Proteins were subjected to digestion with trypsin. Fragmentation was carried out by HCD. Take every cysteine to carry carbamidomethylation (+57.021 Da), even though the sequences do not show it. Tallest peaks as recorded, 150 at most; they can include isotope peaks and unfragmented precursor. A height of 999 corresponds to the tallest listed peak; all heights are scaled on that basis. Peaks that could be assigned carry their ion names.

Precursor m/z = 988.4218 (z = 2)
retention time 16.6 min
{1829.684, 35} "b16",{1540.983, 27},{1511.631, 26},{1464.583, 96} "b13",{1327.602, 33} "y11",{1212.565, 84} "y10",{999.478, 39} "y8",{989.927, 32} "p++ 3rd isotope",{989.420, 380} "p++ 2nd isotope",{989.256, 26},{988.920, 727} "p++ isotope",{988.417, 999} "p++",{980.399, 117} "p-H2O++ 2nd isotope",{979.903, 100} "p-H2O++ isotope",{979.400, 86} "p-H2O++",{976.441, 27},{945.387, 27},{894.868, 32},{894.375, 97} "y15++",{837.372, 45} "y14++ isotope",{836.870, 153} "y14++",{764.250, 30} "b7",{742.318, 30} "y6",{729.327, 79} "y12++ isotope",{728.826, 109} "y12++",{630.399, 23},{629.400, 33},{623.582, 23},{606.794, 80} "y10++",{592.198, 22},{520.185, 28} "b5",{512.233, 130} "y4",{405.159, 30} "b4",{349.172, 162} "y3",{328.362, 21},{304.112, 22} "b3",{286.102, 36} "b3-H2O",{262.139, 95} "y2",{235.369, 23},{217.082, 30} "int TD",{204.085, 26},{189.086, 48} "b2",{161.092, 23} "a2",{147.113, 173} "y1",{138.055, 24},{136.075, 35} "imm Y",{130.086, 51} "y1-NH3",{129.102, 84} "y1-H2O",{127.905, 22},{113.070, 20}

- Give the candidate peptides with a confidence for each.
  STDTDEDNVTRTEYSDK (firm)

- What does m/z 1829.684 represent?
  At m/z 1829.684 the ion is b16, which denotes the first 16 residues (STDTDEDNVTRTEYSD), charge 1+.

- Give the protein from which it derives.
  Calcium-binding tyrosine phosphorylation-regulated protein (CABYR, O75952), residues 102 to 118.

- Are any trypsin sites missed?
  It contains 1, located after R11.

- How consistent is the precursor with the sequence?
  With a calculated m/z of 988.4218, the error comes to 0.0 ppm.